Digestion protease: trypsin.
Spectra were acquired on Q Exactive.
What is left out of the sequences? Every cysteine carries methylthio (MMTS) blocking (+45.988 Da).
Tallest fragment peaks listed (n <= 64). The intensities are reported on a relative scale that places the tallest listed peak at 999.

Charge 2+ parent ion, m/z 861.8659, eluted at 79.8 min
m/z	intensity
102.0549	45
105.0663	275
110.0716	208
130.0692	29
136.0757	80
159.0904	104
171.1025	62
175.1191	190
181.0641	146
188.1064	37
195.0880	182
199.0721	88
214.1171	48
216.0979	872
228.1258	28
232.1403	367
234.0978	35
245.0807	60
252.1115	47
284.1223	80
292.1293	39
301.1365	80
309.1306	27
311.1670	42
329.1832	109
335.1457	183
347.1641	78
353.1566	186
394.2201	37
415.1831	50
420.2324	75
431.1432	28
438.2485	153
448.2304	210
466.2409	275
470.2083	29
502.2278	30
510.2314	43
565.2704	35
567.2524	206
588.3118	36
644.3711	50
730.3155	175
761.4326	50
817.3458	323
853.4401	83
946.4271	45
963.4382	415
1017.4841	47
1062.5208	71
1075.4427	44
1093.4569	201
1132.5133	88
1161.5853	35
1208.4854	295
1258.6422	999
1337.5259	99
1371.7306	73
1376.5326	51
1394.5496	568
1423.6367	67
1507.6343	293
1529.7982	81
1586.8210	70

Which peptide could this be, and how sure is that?
SQLGEDEFSYGYDGR (0.99)

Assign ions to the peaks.
y1 = 175.12, y2 = 232.14, y3 = 347.16, y4 = 510.23, y5 = 567.25, y6 = 730.32, y7 = 817.35, y9 = 1093.46, y10 = 1208.49, y11 = 1337.53, y12 = 1394.55, y13 = 1507.63, b2 = 216.10, b3 = 329.18, y9-H2O = 1075.44, y12-H2O = 1376.53, b2-NH3 = 199.07, int(LGED) = 415.18, int(GEDE) = 431.14, immonium E = 102.05, immonium Y = 136.08
Probable co-eluting peptide: HGGTIPVVPTAEFQDR, 2+, precursor 862.44. Ions: b2 = 195.09, b3 = 252.11, b4 = 353.16, b5 = 466.24, y4 = 565.27, b8 = 761.43, y9 = 1062.52, y10 = 1161.59, y11 = 1258.64, y12 = 1371.73, y14 = 1529.80, y15 = 1586.82